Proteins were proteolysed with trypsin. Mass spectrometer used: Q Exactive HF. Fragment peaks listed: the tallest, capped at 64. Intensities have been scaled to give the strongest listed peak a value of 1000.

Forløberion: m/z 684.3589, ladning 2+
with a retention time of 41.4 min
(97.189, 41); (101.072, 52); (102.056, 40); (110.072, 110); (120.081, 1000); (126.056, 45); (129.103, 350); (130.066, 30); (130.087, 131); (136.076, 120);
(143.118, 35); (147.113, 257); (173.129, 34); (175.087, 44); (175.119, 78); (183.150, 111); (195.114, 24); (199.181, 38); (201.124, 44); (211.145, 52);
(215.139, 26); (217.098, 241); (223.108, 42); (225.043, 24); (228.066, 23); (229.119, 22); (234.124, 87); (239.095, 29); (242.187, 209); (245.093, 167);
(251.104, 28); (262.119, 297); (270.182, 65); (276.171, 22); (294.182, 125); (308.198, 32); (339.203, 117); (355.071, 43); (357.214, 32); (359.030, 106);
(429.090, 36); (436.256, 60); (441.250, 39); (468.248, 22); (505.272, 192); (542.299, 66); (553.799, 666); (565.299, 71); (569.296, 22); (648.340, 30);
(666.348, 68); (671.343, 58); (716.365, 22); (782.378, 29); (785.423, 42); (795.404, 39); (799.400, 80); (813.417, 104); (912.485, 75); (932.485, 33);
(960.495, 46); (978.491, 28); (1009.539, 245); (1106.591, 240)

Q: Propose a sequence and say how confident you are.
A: FNPPLQETFFK
Match confidence: high

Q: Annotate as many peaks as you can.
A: 120.08 (imm(F)), 553.80 (y9(2+)), 129.10 (y1-H2O), 262.12 (b2), 147.11 (y1), 1009.54 (y8), 1106.59 (y9), 505.27 (y8(2+)), 245.09 (b2-NH3), 130.09 (y1-NH3), 294.18 (y2), 339.20 (internal PLQ), 183.15 (internal PL-CO), 234.12 (a2), 799.40 (y6), 912.49 (y7), 565.30 (internal PPLQE), 666.35 (internal PPLQET), 542.30 (y4), 436.26 (internal PPLQ), 671.34 (y5), 101.07 (imm(Q)), 211.15 (internal PL), 102.06 (imm(E)), 441.25 (y3), 308.20 (internal PPL), 782.38 (y6-NH3), 195.11 (internal PP), 276.17 (y2-H2O), 468.25 (internal PLQE), 716.37 (internal PLQETF), 569.30 (internal PLQET)

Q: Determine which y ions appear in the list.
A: y1, y2, y3, y4, y5, y6, y7, y8 and y9.

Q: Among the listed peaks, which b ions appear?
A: b2.

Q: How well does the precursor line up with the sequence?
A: Expected m/z 684.3533; deviation +8.1 ppm.

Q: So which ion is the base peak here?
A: m/z 120.081 is imm(F): the immonium ion of phenylalanine.